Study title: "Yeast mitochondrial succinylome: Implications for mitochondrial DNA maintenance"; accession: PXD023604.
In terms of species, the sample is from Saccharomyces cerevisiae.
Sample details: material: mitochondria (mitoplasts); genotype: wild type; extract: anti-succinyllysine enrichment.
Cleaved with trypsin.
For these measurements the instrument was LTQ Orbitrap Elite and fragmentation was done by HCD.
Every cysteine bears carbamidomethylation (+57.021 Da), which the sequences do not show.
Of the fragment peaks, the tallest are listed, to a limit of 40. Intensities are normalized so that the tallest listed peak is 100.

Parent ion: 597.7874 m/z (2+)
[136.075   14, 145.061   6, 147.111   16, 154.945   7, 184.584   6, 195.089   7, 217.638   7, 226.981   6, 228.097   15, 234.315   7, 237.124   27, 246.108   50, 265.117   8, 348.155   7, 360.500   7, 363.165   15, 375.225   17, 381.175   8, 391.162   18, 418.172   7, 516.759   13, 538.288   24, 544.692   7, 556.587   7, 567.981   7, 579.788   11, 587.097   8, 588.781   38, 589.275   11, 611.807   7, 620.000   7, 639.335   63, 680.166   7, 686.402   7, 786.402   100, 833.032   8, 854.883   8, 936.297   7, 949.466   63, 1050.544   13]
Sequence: SGTYFTYK[Succinyl]K
Est. probability: 75%
Lower-ranked matches: SGTYFTYKK[Succinyl] (prob. 15%)
Same sequence; the site is what is uncertain.
Source protein: UPF0495 protein YPR010C-A (YPR010C-A, A5Z2X5)
Protein positions: 37-45
Organism: Saccharomyces cerevisiae
Interpreted peaks under the best match: imm Y (136.08), b_2 (145.06), y_1 (147.11), b_3-H2O (228.10), int. TY-CO (237.12), b_3 (246.11), int. TY (265.12), y_2 (375.23), b_4-H2O (391.16), y_7-H2O++ (516.76), y_3 (538.29), p-H2O++ (588.78), p-NH3++ (589.28), y_4 (639.34), y_5 (786.40), y_6 (949.47)